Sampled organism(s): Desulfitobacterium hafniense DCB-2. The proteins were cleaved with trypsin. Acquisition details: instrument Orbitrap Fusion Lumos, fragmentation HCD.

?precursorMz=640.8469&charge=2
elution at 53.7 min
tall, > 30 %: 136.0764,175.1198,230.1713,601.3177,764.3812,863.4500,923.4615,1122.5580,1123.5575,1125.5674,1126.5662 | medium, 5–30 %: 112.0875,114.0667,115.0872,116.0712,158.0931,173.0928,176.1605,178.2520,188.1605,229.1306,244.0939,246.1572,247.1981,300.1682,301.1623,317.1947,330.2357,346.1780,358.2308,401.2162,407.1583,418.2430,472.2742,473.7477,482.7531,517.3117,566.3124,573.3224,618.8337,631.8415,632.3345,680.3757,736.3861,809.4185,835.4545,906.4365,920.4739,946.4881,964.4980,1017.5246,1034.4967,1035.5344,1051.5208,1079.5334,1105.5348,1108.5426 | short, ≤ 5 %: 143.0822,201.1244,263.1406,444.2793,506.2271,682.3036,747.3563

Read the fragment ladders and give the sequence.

A precursor at m/z 640.8469 with charge 2+ means a neutral mass of 1279.679 Da.

Reading from the C-terminal end, the y series starts at water plus a proton (19.018):
y1 175.1198: +156.1020 = R
y2 246.1572: +71.0374 = A
y3 317.1947: +71.0375 = A
y4 418.2430: +101.0483 = T
y5 517.3117: +99.0687 = V
y6 680.3757: +163.0640 = Y
y7 809.4185: +129.0428 = E
y8 923.4615: +114.0430 = N
Beyond the last y ion, up to the whole peptide (MH+): 357.23 = Q with the terminal +229.16

b series | from N-terminus | start H+ (1.007):
b1 358.2308: +357.2235 = Q with the terminal +229.16
b2 472.2742: +114.0434 = N
b3 601.3177: +129.0435 = E
b4 764.3812: +163.0635 = Y
b5 863.4500: +99.0688 = V
b6 964.4980: +101.0480 = T
b7 1035.5344: +71.0364 = A
The last b ion falls 227.14 short of MH+ minus water, which corresponds to a gap consistent with A + R, or L/I + N, or Q + V

Assigned peptide (tmt)-QNEYVTAAR, theoretical mass 1279.672 Da.

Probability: 0.99
Annotated peaks: 175.1198 is y1, 246.1572 is y2, 317.1947 is y3, 418.2430 is y4, 517.3117 is y5, 680.3757 is y6, 809.4185 is y7, 923.4615 is y8, 358.2308 is b1, 472.2742 is b2, 601.3177 is b3, 764.3812 is b4, 863.4500 is b5, 964.4980 is b6, 1035.5344 is b7, 158.0931 is y1-NH3, 229.1306 is y2-NH3, 300.1682 is y3-NH3, 401.2162 is y4-NH3, 906.4365 is y8-NH3, 747.3563 is b4-NH3, 946.4881 is b6-H2O, 1017.5246 is b7-H2O, 330.2357 is a1, 444.2793 is a2, 573.3224 is a3, 736.3861 is a4, 835.4545 is a5, 631.8415 is p-H2O^2, 632.3345 is p-NH3^2, 115.0872 is internal AA-CO, 143.0822 is internal AA, 173.0928 is internal TA, 201.1244 is internal VT, 244.0939 is internal NE, 263.1406 is internal YV, 407.1583 is internal NEY, 506.2271 is internal NEYV, 112.0875 is imm(R-NH3), 136.0764 is imm(Y), 230.1713 is cleaved tag